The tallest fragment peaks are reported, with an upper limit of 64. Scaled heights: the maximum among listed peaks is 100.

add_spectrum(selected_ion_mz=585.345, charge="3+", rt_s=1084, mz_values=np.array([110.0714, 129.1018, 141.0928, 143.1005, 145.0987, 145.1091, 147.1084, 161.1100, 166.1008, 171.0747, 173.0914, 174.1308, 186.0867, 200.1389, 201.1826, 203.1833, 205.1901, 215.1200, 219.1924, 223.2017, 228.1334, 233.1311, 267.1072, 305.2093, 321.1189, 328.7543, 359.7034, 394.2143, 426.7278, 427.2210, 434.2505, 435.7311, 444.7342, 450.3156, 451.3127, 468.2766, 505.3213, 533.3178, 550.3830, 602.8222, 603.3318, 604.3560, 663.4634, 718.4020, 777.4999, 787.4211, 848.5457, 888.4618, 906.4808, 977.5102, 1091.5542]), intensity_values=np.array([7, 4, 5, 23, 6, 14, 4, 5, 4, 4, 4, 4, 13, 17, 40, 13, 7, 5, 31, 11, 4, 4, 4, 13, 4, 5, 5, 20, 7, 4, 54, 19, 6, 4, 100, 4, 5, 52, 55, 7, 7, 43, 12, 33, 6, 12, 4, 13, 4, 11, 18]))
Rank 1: (itraq8)-EVANSTANLVK(itraq8), 0.99
Modifications: an iTRAQ 8-plex tag on the N-terminus and an iTRAQ 8-plex tag on K11; Explained intensity: 62%; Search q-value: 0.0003; Precursor neutral mass: 1753.013 Da; Residues whose order the peaks leave open: S5-T6
Labelled peaks: int. TA at 173.09, int. AN at 186.09, int. NL-CO at 200.14, int. NL at 228.13, cleaved tag at 305.21, b1 at 434.25, y1 at 451.31, a2 at 505.32, b2 at 533.32, y2 at 550.38, b3 at 604.36, y3 at 663.46, b4 at 718.40, y4 at 777.50, b5-H2O at 787.42, y5 at 848.55, b6-H2O at 888.46, b6 at 906.48, b7 at 977.51, b8 at 1091.55

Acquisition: Protein cleavage by trypsin. The instrument used was Q Exactive.